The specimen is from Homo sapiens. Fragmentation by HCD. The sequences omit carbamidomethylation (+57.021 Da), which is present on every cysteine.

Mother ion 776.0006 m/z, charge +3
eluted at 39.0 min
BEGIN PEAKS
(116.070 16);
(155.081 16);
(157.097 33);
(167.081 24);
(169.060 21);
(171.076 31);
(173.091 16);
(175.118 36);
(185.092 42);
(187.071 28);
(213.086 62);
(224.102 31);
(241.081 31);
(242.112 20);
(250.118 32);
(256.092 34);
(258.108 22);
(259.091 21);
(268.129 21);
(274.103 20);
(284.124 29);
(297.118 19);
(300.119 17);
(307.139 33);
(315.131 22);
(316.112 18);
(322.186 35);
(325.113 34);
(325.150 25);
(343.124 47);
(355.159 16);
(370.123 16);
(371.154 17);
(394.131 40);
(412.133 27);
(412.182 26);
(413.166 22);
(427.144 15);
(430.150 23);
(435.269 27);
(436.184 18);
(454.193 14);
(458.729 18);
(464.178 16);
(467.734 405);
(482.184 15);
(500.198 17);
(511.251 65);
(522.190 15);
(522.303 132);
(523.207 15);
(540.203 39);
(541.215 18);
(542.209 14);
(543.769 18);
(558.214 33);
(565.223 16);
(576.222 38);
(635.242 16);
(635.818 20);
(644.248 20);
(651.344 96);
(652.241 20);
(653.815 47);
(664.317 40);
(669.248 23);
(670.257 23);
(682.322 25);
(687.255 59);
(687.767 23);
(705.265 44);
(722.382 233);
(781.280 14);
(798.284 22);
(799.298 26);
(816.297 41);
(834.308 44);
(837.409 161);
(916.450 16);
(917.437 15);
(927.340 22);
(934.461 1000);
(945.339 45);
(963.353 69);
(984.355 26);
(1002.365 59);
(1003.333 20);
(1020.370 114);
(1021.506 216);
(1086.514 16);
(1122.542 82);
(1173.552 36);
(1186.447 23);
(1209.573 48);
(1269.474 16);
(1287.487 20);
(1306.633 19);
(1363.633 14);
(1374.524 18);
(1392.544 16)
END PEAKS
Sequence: EGSSSQEEEGPSTSPDAESLFR
ID confidence: firm, 99%
Modified residues: none
Matched intensity: 75%
Bond coverage: 18 of 21
Measured neutral mass: 2324.980 Da
Order not shown by the fragments: E1-G2, S4-Q6
Interpreted peaks:
* 155.081 = internal-GP
* 157.097 = internal-PS-CO
* 167.081 = internal-PS-H2O
* 169.060 = b2-H2O
* 175.118 = y1
* 185.092 = internal-PS
* 187.071 = b2
* 213.086 = internal-PD
* 224.102 = internal-GPS-H2O
* 241.081 = internal-EE-H2O
* 242.112 = internal-GPS
* 256.092 = b3-H2O
* 258.108 = internal-QE
* 259.091 = internal-EE
* 274.103 = b3
* 284.124 = internal-EGP
* 300.119 = internal-SPD
* 316.112 = internal-EEG
* 322.186 = y2
* 343.124 = b4-H2O
* 371.154 = internal-EGPS
* 413.166 = internal-EEGP
* 435.269 = y3
* 458.729 = y8-H2O²⁺
* 467.734 = y8²⁺
* 500.198 = internal-PDAES
* 511.251 = y9²⁺
* 522.303 = y4
* 558.214 = b6-H2O
* 576.222 = b6
* 651.344 = y5
* 653.815 = y12²⁺
* 682.322 = y13²⁺
* 687.255 = b7-H2O
* 705.265 = b7
* 722.382 = y6
* 816.297 = b8-H2O
* 834.308 = b8
* 837.409 = y7
* 916.450 = y8-H2O
* 917.437 = y8-NH3
* 934.461 = y8
* 945.339 = b9-H2O
* 963.353 = b9
* 1002.365 = b10-H2O
* 1020.370 = b10
* 1122.542 = y10
* 1186.447 = b12-H2O
* 1209.573 = y11
* 1287.487 = b13-H2O
* 1306.633 = y12
* 1363.633 = y13
* 1374.524 = b14-H2O
* 1392.544 = b14